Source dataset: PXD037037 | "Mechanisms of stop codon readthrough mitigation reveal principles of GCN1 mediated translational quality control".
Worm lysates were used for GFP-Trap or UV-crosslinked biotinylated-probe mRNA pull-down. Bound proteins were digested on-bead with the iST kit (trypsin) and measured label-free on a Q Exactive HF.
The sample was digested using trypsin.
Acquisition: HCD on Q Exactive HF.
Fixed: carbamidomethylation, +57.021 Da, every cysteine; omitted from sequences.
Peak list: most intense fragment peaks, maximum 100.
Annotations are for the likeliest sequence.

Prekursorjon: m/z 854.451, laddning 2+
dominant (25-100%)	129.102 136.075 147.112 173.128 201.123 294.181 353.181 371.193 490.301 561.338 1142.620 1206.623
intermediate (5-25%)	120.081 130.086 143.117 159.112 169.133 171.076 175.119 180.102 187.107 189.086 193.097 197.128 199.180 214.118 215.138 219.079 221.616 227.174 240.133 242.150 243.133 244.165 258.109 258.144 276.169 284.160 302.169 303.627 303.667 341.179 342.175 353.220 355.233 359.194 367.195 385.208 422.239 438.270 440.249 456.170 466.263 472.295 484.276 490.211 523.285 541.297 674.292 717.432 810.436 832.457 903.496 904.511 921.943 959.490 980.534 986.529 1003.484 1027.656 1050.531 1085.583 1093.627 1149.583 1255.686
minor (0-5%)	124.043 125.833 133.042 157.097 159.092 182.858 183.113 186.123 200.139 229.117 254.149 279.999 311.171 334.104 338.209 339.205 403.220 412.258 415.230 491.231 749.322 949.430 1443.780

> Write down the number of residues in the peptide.
The peptide is 17 residues long.

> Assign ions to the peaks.
- y(1) +K, 147.112
- y(2) +F, 294.181
- y(4) +PV, 490.301
- y(5) +A, 561.338
- y(7) +GV, 717.432
- y(8) +D, 832.457
- y(9) +A, 903.496
- y(10) +M(ox), 1050.531
- y(11) +V, 1149.583
- y(12) +G, 1206.623
- b(2) +TV, 201.123
- b(3) +T, 302.169
- y(1)-18, 129.102
- y(1)-17, 130.086
- y(2)-18, 276.169
- y(4)-18, 472.295
- y(10)-64, 986.529
- y(12)-64, 1142.620
- y(15)-64, 1443.780
- b(2)-18, 183.113
- b(3)-18, 284.160
- b(4)-18, 371.193
- b(5)-18, 484.276
- b(6)-18, 541.297
- a(2), 173.128
- int. GV, 157.097
- int. PV-28, 169.133
- int. TS-18, 171.076
- int. TS, 189.086
- int. PV, 197.128
- int. M(ox)A, 219.079
- int. SLG-18, 240.133
- int. SLG, 258.144
- int. M(ox)AD, 334.104
- int. TSLG, 359.194
- int. APVF, 415.230
- imm(F), 120.081

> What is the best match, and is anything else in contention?
* TVTSLGVM(ox)ADGVAPVFK	99%

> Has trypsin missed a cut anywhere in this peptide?
Missed cleavages: none.

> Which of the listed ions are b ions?
b2 and b3.